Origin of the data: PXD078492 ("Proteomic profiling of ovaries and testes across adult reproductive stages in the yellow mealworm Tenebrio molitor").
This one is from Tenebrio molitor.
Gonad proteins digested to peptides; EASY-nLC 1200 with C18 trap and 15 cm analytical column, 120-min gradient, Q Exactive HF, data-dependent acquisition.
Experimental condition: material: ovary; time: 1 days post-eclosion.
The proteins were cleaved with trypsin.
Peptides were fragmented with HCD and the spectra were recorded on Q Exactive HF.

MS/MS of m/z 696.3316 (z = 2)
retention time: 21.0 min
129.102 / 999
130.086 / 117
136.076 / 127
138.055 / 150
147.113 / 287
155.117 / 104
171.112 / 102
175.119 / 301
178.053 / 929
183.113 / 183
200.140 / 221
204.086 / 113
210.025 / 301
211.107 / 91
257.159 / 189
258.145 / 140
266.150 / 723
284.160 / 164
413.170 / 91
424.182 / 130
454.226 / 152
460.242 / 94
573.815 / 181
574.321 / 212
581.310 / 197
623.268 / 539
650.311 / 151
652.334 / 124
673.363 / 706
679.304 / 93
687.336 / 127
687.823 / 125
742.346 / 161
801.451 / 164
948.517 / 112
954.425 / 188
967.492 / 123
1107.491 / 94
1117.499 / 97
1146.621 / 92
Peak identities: y1-H2O = 129.102, b10++ = 623.268, y1 = 147.113, a2 = 257.159, b8 = 954.425, b6 = 742.346, y5 = 650.311, y2-NH3 = 258.145, imm(Y) = 136.076, precursor-NH3++ = 687.823, y1-NH3 = 130.086, b9 = 1117.499, y9 = 1107.491
Assignment: (+57.02)-NLEGRDPDYQK
Chance of being right: 60%
Also possible: NLE(+57.02)GRDPDYQK - 5%; another sequence or form - 35%
The fragments leave the site open.
Precursor neutral mass: 1390.649 Da